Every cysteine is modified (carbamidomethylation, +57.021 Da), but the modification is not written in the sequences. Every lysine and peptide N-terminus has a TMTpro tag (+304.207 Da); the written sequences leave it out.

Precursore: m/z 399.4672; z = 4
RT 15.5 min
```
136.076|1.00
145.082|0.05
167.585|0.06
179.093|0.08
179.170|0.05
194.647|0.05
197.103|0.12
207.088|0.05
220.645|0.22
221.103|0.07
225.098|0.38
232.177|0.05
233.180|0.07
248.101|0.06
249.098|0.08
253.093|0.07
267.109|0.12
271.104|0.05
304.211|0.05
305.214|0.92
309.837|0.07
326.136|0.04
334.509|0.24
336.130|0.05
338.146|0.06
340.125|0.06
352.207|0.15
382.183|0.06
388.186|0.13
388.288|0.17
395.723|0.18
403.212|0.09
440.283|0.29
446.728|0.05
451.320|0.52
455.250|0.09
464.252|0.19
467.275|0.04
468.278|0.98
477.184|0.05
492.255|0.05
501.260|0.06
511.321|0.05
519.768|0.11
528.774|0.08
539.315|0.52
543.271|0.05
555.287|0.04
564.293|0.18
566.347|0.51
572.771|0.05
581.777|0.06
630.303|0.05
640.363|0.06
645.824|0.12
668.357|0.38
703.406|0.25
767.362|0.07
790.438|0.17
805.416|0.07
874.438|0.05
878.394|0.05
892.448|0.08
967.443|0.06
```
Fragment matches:
451.320 y1
566.347 y2
703.406 y3
352.207 y3^2+
790.438 y4
395.723 y4^2+
464.252 y5^2+
309.837 y5^3+
528.774 y6^2+
564.293 y7^2+
468.278 b1
539.315 b2
668.357 b3
805.416 b4
403.212 b4^2+
892.448 b5
446.728 b5^2+
572.771 b7^2+
382.183 b7^3+
455.250 y5-H2O^2+
519.768 y6-H2O^2+
555.287 y7-H2O^2+
874.438 b5-H2O
440.283 a1
511.321 a2
640.363 a3
197.103 internal HS-CO
207.088 internal HS-H2O
225.098 internal HS
249.098 internal EH-H2O
253.093 internal HD
267.109 internal EH
338.146 internal AEH
340.125 internal SHD
477.184 internal HSHD
136.076 Y immonium
305.214 whole tag
Sequence: YAEHSHDK
Assignment confidence: confident, 99%
Close rivals: none close
Calculated monoisotopic mass: 1593.8397 Da
Observed mass: 1593.840 Da

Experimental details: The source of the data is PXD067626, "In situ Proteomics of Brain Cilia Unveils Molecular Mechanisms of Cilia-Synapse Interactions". Source species: Mus musculus. The sample: extract: streptavidin-enriched biotinylated proteins; fraction: fraction 3. The protease here was trypsin. Method used for fragmentation: HCD.